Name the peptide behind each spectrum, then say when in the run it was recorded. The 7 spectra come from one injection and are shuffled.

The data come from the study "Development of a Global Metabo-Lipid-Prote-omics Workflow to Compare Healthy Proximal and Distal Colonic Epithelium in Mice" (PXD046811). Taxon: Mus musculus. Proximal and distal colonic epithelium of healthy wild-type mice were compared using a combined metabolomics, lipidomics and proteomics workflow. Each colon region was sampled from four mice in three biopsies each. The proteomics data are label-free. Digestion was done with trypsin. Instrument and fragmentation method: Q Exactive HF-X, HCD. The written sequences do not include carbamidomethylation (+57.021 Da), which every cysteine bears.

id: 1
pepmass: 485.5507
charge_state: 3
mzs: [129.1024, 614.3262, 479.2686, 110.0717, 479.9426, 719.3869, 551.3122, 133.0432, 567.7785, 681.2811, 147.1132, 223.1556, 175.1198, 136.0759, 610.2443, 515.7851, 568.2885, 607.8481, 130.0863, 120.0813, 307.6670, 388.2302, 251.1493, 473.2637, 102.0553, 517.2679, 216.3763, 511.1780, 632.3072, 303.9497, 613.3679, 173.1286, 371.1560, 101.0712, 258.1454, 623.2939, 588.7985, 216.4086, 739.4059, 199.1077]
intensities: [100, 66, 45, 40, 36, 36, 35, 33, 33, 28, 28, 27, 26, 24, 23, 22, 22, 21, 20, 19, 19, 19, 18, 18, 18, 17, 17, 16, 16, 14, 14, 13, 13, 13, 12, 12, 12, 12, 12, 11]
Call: HDEEVACPEGGVR (almost certain, 99%)
Matched peaks:
175.1198  y1 +R
388.2302  y4 +GGV
517.2679  y5 +E
614.3262  y6 +P
307.6670  y6 2+
511.1780  b4
610.2443  b5 +V
681.2811  b6 +A
102.0553  imm. E
110.0717  imm. H
133.0432  imm. C(cam)
Elution time: 34.5 minutes

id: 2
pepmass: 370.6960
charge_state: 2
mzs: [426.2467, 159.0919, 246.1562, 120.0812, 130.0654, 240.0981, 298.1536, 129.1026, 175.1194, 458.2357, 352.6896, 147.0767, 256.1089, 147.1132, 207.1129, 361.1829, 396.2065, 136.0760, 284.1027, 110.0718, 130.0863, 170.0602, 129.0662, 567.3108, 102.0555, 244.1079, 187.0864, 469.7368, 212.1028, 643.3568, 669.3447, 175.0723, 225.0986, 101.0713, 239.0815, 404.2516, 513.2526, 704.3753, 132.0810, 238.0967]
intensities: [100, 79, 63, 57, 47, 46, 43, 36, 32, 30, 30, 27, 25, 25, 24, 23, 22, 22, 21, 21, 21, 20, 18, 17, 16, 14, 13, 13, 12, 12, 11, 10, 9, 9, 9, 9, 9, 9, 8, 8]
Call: AGWGPPR (highly likely, 90%)
Matched peaks:
175.1194  y1 +R
426.2467  y4 +GPP
669.3447  y6 +GW
129.0662  b2 +AG
298.1536  y5-NH3 2+
101.0713  a2
159.0919  imm. W
Elution time: 42.9 minutes

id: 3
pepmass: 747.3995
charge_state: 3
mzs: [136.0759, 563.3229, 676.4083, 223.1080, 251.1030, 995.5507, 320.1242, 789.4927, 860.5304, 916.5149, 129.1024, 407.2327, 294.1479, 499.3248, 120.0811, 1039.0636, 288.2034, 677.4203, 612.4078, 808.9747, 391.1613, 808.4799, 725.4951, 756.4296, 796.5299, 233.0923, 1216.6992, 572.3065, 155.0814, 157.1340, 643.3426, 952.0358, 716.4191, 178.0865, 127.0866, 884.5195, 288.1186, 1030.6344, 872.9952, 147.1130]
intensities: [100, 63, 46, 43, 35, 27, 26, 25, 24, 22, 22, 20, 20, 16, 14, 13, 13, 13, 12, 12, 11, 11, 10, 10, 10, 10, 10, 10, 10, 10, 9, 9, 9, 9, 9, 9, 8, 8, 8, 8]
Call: YSSASEAISKADGLAILGVLM(ox)K (almost certain, 99%)
Matched peaks:
147.1130  y1 +K
294.1479  y2 +M(ox)
407.2327  y3 +L
563.3229  y5 +GV
676.4083  y6 +L
789.4927  y7 +I
860.5304  y8 +A
1030.6344  y10 +GL
1216.6992  y12 +AD
716.4191  y14 2+ +SK
808.4799  y16 2+ +AI
872.9952  y17 2+ +E
916.5149  y18 2+ +S
952.0358  y19 2+ +A
995.5507  y20 2+ +S
1039.0636  y21 2+ +S
251.1030  b2 +YS
129.1024  y1-H2O
499.3248  y5-CH4SO
612.4078  y6-CH4SO
725.4951  y7-CH4SO
796.5299  y8-CH4SO
884.5195  y18-CH4SO 2+
233.0923  b2-H2O
320.1242  b3-H2O
391.1613  b4-H2O
223.1080  a2
288.1186  internal-ASE
136.0759  imm. Y
808.9747  y16 2+ iso1
Elution time: 103.9 minutes

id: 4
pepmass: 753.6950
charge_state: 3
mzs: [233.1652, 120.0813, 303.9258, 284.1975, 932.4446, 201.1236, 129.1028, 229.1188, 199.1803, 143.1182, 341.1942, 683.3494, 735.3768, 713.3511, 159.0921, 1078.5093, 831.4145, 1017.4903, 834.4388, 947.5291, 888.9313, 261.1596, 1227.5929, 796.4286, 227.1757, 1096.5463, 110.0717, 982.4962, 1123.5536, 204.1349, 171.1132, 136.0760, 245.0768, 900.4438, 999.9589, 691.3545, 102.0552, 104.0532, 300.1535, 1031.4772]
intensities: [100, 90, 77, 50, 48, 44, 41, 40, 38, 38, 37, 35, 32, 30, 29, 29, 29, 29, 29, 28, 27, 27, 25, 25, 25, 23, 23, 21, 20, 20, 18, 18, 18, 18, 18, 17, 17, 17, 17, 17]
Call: IFGEDEVELMNWLNEVHGK (almost certain, 99%)
Matched peaks:
204.1349  y2 +GK
341.1942  y3 +H
683.3494  y6 +NEV
796.4286  y7 +L
982.4962  y8 +W
1096.5463  y9 +N
1227.5929  y10 +M
735.3768  y12 2+ +EL
999.9589  y17 2+
261.1596  b2 +IF
129.1028  y1-H2O
233.1652  a2
201.1236  internal-EV-CO
229.1188  internal-EV
245.0768  internal-ED
102.0552  imm. E
104.0532  imm. M
110.0717  imm. H
120.0813  imm. F
159.0921  imm. W
Elution time: 111.0 minutes

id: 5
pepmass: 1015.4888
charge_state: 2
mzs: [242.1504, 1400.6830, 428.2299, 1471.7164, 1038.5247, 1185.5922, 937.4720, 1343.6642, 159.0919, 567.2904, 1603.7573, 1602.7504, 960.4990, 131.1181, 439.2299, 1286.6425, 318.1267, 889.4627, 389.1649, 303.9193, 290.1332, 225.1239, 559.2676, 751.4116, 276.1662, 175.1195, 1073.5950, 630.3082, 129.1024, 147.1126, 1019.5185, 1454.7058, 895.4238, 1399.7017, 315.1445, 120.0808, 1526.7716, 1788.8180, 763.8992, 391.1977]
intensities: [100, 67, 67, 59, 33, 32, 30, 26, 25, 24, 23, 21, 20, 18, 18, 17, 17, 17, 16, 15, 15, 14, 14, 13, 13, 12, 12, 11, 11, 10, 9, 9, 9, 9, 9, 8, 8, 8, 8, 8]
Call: LQWMAGGTFTGEALQYTR (highly likely, 90%)
Matched peaks:
175.1195  y1 +R
276.1662  y2 +T
439.2299  y3 +Y
567.2904  y4 +Q
751.4116  y6 +AL
937.4720  y8 +GE
1038.5247  y9 +T
1185.5922  y10 +F
1286.6425  y11 +T
1343.6642  y12 +G
1400.6830  y13 +G
1471.7164  y14 +A
1602.7504  y15 +M
242.1504  b2 +LQ
428.2299  b3 +W
559.2676  b4 +M
630.3082  b5 +A
1454.7058  y14-NH3
225.1239  b2-NH3
290.1332  internal-WM-CO
315.1445  internal-QW
318.1267  internal-WM
389.1649  internal-WMA
120.0808  imm. F
159.0919  imm. W
1603.7573  y15 iso1
Elution time: 98.8 minutes

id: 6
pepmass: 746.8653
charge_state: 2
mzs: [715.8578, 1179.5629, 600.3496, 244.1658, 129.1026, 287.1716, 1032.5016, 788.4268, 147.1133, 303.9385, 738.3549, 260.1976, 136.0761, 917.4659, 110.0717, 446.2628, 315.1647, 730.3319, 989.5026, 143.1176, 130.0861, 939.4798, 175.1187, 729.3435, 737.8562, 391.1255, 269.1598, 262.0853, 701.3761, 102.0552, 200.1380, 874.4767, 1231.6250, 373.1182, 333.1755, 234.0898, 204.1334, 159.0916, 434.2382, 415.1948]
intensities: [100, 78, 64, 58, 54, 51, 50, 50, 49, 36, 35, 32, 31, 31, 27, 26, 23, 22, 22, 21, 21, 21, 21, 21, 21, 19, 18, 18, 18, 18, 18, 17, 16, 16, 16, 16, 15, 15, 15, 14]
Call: CTELDKEVEELK (almost certain, 99%)
Matched peaks:
147.1133  y1 +K
260.1976  y2 +L
874.4767  y7
989.5026  y8 +D
1231.6250  y10 +EL
262.0853  b2 +CT
391.1255  b3 +E
129.1026  y1-H2O
130.0861  y1-NH3
373.1182  b3-H2O
234.0898  a2
737.8562  prec-H2O 2+
738.3549  prec-NH3 2+
102.0552  imm. E
Elution time: 65.3 minutes

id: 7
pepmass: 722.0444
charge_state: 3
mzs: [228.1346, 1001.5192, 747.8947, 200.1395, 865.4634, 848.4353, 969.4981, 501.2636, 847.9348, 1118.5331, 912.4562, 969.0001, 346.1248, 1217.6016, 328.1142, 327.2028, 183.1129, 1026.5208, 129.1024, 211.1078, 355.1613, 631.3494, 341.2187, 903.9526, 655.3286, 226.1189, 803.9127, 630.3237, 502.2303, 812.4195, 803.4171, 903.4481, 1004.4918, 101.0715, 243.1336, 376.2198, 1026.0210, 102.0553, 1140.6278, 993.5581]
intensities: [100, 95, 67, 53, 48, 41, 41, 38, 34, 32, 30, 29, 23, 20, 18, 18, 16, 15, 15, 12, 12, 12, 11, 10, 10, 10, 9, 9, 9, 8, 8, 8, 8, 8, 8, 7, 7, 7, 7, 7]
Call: INLEAEPQEFKPIGTAHNR (almost certain, 99%)
Matched peaks:
655.3286  y6
865.4634  y8 +PI
993.5581  y9 +K
1140.6278  y10 +F
747.8947  y13 2+ +PQE
812.4195  y14 2+ +E
847.9348  y15 2+ +A
912.4562  y16 2+ +E
969.0001  y17 2+ +L
1026.0210  y18 2+ +N
228.1346  b2 +IN
341.2187  b3 +L
848.4353  y8-NH3
803.4171  y14-H2O 2+
903.4481  y16-H2O 2+
211.1078  b2-NH3
200.1395  a2
226.1189  internal-PQ
243.1336  internal-LE
355.1613  internal-EPQ
502.2303  internal-PQEF
630.3237  internal-PQEFK
101.0715  imm. Q
102.0553  imm. E
803.9127  y14-H2O 2+ iso1
903.9526  y16-H2O 2+ iso1
969.4981  y17 2+ iso1
1026.5208  y18 2+ iso1
Further peaks fit a co-eluting peptide: NLVNDDDAIVAASK (2+), giving b3 327.2028, y4 376.2198, y10 1004.4918, y11 1118.5331, y12 1217.6016
Elution time: 65.8 minutes